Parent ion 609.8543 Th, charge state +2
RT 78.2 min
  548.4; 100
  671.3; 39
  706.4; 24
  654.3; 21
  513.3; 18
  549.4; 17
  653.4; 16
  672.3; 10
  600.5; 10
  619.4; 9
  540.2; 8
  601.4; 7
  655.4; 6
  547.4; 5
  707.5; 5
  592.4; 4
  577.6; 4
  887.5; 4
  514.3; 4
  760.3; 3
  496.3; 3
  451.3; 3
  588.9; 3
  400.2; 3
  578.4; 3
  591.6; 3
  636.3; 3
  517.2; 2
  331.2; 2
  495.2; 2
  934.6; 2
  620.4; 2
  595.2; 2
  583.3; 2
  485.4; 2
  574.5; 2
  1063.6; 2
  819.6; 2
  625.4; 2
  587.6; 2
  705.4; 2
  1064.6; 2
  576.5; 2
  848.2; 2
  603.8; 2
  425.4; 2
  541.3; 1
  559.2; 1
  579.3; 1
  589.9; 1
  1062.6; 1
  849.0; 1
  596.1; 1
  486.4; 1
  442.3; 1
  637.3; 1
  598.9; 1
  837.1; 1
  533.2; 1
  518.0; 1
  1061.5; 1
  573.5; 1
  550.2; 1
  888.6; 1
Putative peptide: ANVDISAPK[TMTpro]
Chance of being right: 99%
PTMs: a TMTpro tag on K9 | Elemental formula: C47[13C]7H92N12[15N]2O17 | Monoisotopic mass: 1217.6940 Da | Mass error: +0.0 ppm | Bond coverage: 6 of 8 | Protein match: Neuroblast differentiation-associated protein AHNAK (AHNAK, Q09666) | Protein positions: 1025-1033 | Neutral mass: 1217.694 Da | Residues the ladder does not order: A1-V3
Peak identities:
* 451.3 = y1
* 548.4 = y2
* 619.4 = y3
* 706.4 = y4
* 934.6 = y6
* 400.2 = b4
* 513.3 = b5
* 671.3 = b7
* 495.2 = b5-H2O
* 496.3 = b5-NH3
* 583.3 = b6-NH3
* 653.4 = b7-H2O
* 654.3 = b7-NH3
* 485.4 = a5
* 514.3 = b5 iso1
* 549.4 = y2 iso1
* 620.4 = y3 iso1
* 655.4 = b7-NH3 iso1
* 672.3 = b7 iso1
* 707.5 = y4 iso1

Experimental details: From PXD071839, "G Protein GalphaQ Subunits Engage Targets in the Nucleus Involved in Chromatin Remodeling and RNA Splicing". Sample source (organism): Homo sapiens. Recorded for this sample: strain: HEK293A; material: cells; extract: streptavidin pulldown of biotinylated proteins; multiplexed conditions: Galphaq(Q209L)-TurboID, Galphaq(wild type)-TurboID, TurboID-CaaX control. Proteins were proteolysed with trypsin. The peptide ions were fragmented by CID; the mass spectrometer was Orbitrap Fusion. Fragment tolerance: 0.5 m/z.